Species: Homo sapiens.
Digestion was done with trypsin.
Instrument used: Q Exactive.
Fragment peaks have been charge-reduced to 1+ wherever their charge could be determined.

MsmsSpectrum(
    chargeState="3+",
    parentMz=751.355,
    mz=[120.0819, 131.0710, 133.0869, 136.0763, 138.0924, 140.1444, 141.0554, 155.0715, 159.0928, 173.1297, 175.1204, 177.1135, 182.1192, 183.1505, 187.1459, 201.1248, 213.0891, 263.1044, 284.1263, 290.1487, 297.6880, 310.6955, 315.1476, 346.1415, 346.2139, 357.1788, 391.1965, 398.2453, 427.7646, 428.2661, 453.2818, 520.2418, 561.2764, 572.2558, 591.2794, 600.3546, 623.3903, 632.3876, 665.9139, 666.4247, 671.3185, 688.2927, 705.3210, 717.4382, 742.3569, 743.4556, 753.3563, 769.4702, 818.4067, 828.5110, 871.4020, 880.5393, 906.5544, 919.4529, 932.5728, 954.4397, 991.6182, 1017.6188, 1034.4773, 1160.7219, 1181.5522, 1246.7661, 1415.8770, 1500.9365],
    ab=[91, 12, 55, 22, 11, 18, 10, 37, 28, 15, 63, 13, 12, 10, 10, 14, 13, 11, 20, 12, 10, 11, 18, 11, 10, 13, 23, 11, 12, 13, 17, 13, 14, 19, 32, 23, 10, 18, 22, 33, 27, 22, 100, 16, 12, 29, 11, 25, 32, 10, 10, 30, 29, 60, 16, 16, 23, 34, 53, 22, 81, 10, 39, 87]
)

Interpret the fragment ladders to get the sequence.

The precursor appears at m/z 751.355 with charge 3+; its neutral mass is 2251.043 Da.

y series, reading in from the C-terminus, initial value water plus a proton (19.018):
y1 175.1204: +156.1026 = R
y2 290.1487: +115.0283 = D
y3 391.1965: +101.0478 = T
y4 520.2418: +129.0453 = E
y5 591.2794: +71.0376 = A
y6 705.3210: +114.0416 = N
y7 818.4067: +113.0857 = L/I
y8 919.4529: +101.0462 = T
y9 1034.4773: +115.0244 = D
y10 1181.5522: +147.0749 = F
Delta mass, final y ion to intact peptide (MH+): 1070.50 = a gap, not read here

b-ion series, N-terminus onward, starting at 1.007 (a proton):
b2 315.1476: +314.1403 = tentatively Q + W, order unknown
b4 572.2558: +257.1082 = tentatively A + W, or E + Q, order unknown
b5 671.3185: +99.0627 = V
b6 742.3569: +71.0384 = A
b7 871.4020: +129.0451 = E

b 871.4020 plus y 1181.5522 differs from the neutral mass plus two protons by 200.10 = tentatively L/I + S, or T + V, order unknown

Putting the steps together: [314.1403][257.1082]VAE[200.10]FDTLNAETDR. This is not a full sequence. Each L may be isoleucine.

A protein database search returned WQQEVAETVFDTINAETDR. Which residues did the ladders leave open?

WQ accounts for the 314.1403 gap (calc. 314.138).
QE accounts for the 257.1082 gap (calc. 257.101).
TV accounts for the 200.10 gap (calc. 200.116).
Peptide mass: 2251.039 Da (calculated).

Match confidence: very strong
Identified fragments:
| m/z | ion |
|---|---|
| 120.08 | imm. F |
| 159.09 | imm. W |
| 173.13 | TV-CO internal |
| 175.12 | y(1) |
| 201.12 | TV internal |
| 263.10 | FD internal |
| 290.15 | y(2) |
| 315.15 | b(2) |
| 357.18 | QEV internal |
| 391.20 | y(3) |
| 520.24 | y(4) |
| 572.26 | b(4) |
| 591.28 | y(5) |
| 671.32 | b(5) |
| 688.29 | y(6)-NH3 |
| 705.32 | y(6) |
| 742.36 | b(6) |
| 818.41 | y(7) |
| 871.40 | b(7) |
| 919.45 | y(8) |
| 954.44 | b(8)-H2O |
| 1034.48 | y(9) |
| 1181.55 | y(10) |